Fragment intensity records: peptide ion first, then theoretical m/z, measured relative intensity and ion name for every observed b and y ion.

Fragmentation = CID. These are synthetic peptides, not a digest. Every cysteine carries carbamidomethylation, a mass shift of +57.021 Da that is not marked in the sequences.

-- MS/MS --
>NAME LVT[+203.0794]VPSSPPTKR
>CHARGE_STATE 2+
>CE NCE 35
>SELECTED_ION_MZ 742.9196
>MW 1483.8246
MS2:
(213.160, 1) b2
(435.246, 18) y8^2+
(484.780, 7) y9^2+
(598.367, 12) y5
(616.355, 3) b4
(636.843, 7) y10^2+
(685.399, 4) y6
(686.378, 2) y11^2+
(772.431, 3) y7
(869.484, 100) y8
(968.552, 10) y9
(1272.679, 2) y10

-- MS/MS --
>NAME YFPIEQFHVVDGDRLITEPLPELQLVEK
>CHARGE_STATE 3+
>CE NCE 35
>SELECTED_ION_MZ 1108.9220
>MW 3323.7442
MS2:
(729.451, 6) y6
(778.377, 6) b6
(852.412, 12) b14^2+
(889.525, 37) y15^2+
(908.954, 6) b15^2+
(925.445, 31) b7
(955.546, 25) y8
(965.497, 25) b16^2+
(975.549, 100) y17^2+
(1016.020, 6) b17^2+
(1033.062, 12) y18^2+
(1062.504, 12) b8
(1068.630, 6) y9
(1080.542, 62) b18^2+
(1082.597, 69) y19^2+
(1132.131, 19) y20^2+
(1161.573, 12) b9
(1165.683, 44) y10
(1185.610, 25) b20^2+
(1200.660, 62) y21^2+
(1260.641, 6) b10
(1274.194, 37) y22^2+
(1298.658, 12) b22^2+
(1338.224, 25) y23^2+
(1375.668, 31) b11
(1395.773, 19) y12
(1402.745, 31) y24^2+
(1459.287, 12) y25^2+
(1475.771, 12) b25^2+
(1507.813, 94) y26^2+
(1508.857, 81) y13
(1525.305, 19) b26^2+
(1547.717, 12) b13
(1589.827, 12) b27^2+

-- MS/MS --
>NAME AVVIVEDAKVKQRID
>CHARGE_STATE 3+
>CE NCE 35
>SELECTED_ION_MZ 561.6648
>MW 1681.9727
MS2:
(171.113, 7) b2
(270.181, 12) b3
(383.265, 7) b4
(443.777, 2) y7^2+
(479.296, 9) y8^2+
(482.334, 3) b5
(531.289, 3) y4
(536.809, 8) y9^2+
(601.330, 35) y10^2+
(640.882, 1) b12^2+
(650.865, 75) y11^2+
(659.383, 2) y5
(707.407, 79) y12^2+
(726.403, 1) b7
(756.941, 100) y13^2+
(775.475, 1) b14^2+

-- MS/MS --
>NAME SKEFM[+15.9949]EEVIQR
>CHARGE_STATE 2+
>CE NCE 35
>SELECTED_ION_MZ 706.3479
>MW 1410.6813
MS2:
(216.134, 16) b2
(303.178, 16) y2
(345.177, 26) b3
(416.262, 42) y3
(492.245, 19) b4
(515.330, 39) y4
(639.281, 10) b5
(644.373, 45) y5
(662.832, 16) y10^2+
(768.323, 13) b6
(773.415, 58) y6
(897.366, 16) b7
(920.451, 48) y7
(996.434, 23) b8
(1067.519, 94) y8
(1109.518, 23) b9
(1196.562, 100) y9
(1237.577, 13) b10

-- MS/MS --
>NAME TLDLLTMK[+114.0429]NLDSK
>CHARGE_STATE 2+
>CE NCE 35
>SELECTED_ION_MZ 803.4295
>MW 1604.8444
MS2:
(234.145, 5) y2
(330.166, 22) b3
(349.172, 12) y3
(443.250, 16) b4
(462.256, 9) y4
(475.242, 2) y7^2+
(515.784, 5) b8^2+
(525.766, 7) y8^2+
(556.334, 15) b5
(576.299, 30) y5
(582.308, 5) y9^2+
(629.347, 10) b10^2+
(638.850, 25) y10^2+
(657.382, 32) b6
(686.861, 6) b11^2+
(696.364, 36) y11^2+
(730.377, 8) b12^2+
(752.906, 13) y12^2+
(788.422, 12) b7
(818.437, 42) y6
(949.477, 45) y7
(1030.560, 15) b8
(1050.525, 100) y8
(1144.603, 5) b9
(1163.609, 34) y9
(1257.687, 12) b10
(1276.693, 7) y10
(1372.714, 23) b11
(1391.720, 8) y11
(1459.746, 9) b12